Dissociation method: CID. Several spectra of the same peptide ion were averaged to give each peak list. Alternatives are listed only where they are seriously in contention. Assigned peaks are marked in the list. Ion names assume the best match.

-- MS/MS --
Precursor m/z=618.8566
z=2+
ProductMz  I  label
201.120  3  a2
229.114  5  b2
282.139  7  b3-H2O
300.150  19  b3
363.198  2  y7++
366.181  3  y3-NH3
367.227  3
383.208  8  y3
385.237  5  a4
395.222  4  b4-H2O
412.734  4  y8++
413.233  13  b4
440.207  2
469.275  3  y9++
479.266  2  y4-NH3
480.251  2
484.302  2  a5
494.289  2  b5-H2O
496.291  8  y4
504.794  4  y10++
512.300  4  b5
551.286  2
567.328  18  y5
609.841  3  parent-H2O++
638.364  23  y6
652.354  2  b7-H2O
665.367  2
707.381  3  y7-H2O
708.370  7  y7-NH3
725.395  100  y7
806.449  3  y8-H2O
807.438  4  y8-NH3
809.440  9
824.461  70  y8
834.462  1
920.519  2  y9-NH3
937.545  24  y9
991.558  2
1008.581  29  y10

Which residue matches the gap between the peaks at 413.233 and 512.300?
The gap comes to 99.067. The residue that fits is valine (V), residue mass 99.068.

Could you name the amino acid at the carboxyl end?
That is arginine (R).

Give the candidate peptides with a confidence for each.
EVALVSAALHAR
Confidence: 99%